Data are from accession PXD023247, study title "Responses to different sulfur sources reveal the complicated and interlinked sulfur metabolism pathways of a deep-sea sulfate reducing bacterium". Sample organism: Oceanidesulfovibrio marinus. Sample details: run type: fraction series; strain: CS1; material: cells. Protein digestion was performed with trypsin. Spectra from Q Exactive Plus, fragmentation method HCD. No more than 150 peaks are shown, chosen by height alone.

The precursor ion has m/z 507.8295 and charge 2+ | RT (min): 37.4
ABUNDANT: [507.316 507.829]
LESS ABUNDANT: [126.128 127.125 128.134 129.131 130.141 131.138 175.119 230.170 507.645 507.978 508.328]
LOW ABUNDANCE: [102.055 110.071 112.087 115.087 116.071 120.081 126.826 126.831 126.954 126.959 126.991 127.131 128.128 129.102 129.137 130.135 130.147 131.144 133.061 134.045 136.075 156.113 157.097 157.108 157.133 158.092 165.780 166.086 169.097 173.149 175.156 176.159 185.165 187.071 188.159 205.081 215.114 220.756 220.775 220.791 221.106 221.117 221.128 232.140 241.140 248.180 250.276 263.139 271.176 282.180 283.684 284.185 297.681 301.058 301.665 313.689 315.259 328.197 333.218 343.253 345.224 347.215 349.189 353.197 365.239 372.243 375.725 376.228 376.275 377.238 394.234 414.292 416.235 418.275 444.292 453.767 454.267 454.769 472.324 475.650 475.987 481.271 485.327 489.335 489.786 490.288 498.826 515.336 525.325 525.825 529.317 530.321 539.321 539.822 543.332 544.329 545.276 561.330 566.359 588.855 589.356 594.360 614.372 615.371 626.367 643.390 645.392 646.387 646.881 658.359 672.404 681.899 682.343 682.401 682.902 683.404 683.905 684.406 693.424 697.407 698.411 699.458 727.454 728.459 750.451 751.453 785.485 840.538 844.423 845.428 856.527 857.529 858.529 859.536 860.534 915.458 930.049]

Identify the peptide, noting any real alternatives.
1) (+229.16)-LAEAILR - high

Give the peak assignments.
102.055 imm E
112.087 imm R-NH3
126.128 reporter
127.125 reporter
127.131 reporter
128.128 reporter
128.134 reporter
129.131 reporter
129.137 reporter
130.135 reporter
130.141 reporter
130.147 reporter
131.138 reporter
131.144 reporter
157.108 y1-H2O
158.092 y1-NH3
175.119 y1
230.170 cleaved tag
271.176 y2-NH3
315.259 a1
343.253 b1
414.292 b2
472.324 y4
498.826 prec-H2O^2
507.829 prec^2
508.328 prec^2 M+1
515.336 a3
525.325 b3-H2O
543.332 b3
614.372 b4
615.371 b4 M+1
672.404 y6
699.458 a5
727.454 b5
728.459 b5 M+1
840.538 b6

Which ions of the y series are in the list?
y1, y4 and y6.

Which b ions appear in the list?
b1, b2, b3, b4, b5 and b6.

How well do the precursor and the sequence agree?
The calculated m/z comes out at 507.8291, for an error of +0.8 ppm.